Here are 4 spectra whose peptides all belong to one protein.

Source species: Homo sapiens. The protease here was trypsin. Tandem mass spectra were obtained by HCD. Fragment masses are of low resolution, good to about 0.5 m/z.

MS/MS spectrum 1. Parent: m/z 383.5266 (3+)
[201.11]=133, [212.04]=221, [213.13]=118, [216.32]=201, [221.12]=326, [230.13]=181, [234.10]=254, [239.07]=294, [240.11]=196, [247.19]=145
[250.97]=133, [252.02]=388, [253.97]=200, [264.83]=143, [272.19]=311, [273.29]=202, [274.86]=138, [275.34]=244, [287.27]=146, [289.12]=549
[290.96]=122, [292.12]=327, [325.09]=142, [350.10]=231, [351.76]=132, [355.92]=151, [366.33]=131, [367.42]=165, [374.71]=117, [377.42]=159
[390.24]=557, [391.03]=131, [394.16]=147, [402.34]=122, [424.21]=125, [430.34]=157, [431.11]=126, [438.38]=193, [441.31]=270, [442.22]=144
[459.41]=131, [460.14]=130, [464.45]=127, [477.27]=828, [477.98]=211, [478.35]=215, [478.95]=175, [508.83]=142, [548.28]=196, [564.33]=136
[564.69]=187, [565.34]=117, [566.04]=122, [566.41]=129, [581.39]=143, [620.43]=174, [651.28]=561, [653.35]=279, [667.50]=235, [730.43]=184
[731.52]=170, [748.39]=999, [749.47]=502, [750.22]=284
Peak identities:
289.12	y2
390.24	y3
477.27	y4
564.33	y5
651.28	y6
748.39	y7
374.71	y7^2
201.11	b4^2
272.19	y2-NH3
749.47	y7 13C
Proposed sequence: NASKPSSSTNR (0.99)

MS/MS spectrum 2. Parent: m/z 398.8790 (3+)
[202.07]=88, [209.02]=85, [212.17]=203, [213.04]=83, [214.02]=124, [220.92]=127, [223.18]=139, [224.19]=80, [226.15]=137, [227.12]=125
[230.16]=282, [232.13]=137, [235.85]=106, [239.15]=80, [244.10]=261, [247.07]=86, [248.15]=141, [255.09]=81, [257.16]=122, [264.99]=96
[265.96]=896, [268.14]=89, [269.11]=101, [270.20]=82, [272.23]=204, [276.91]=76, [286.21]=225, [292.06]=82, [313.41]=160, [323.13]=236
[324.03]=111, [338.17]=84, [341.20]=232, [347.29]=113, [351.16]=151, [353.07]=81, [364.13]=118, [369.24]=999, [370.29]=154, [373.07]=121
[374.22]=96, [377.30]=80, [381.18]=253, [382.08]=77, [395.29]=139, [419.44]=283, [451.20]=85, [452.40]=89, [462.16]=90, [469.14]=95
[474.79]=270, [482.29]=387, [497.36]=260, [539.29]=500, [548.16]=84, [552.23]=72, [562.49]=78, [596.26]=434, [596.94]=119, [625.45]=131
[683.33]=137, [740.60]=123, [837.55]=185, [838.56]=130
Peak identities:
272.23	y2
369.24	y3
497.36	y4
625.45	y5
313.41	y5^2
837.55	y7
419.44	y7^2
230.16	b3
552.23	b6-H2O
370.29	y3 13C
Proposed sequence: GGDQPDKKPPR (0.99)

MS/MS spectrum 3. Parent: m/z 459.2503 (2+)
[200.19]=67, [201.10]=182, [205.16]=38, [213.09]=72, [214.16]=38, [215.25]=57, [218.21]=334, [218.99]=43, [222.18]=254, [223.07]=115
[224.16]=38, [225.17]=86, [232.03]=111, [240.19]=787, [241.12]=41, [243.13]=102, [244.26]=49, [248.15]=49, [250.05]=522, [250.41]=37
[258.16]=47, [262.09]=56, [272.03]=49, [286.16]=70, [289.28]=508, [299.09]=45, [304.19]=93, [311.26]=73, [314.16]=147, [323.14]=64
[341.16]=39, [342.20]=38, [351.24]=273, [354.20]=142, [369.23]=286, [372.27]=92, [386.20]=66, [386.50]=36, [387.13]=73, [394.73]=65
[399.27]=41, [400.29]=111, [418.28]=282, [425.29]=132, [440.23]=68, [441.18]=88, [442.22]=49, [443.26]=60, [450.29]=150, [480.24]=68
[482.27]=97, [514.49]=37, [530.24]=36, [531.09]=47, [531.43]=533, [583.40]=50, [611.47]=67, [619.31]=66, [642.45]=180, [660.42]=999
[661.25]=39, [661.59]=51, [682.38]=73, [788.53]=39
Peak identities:
218.21	y2
289.28	y3
418.28	y4
531.43	y5
660.42	y6
788.53	y7
258.16	b2
200.19	y2-H2O
400.29	y4-H2O
642.45	y6-H2O
240.19	b2-H2O
369.23	b3-H2O
482.27	b4-H2O
682.38	b6-H2O
450.29	parent-H2O^2
661.25	y6 13C
Proposed sequence: EKELEAAK (0.99)

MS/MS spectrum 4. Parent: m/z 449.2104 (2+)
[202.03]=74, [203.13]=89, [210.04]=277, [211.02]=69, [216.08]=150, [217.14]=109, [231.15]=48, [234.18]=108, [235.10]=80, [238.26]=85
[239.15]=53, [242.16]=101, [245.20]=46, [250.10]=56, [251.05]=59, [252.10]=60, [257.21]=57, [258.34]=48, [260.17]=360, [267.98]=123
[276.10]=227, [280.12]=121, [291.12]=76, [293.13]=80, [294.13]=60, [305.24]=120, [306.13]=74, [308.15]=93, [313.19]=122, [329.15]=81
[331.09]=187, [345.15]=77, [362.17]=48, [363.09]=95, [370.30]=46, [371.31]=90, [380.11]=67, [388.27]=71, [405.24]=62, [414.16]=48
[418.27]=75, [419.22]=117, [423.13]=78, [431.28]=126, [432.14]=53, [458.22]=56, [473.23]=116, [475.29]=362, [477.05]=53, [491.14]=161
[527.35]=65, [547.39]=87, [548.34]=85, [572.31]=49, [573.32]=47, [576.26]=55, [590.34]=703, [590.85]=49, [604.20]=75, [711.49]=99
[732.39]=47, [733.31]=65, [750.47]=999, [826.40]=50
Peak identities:
260.17	y2
388.27	y3
475.29	y4
238.26	y4^2
590.34	y5
750.47	y6
308.15	b2
423.13	b3
242.16	y2-H2O
370.30	y3-H2O
371.31	y3-NH3
572.31	y5-H2O
732.39	y6-H2O
405.24	b3-H2O
280.12	a2
Proposed sequence: FC[Carbamidomethyl]DSQLK (0.98)

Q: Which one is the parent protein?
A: Ubiquitin carboxyl-terminal hydrolase 54 (USP54, Q70EL1).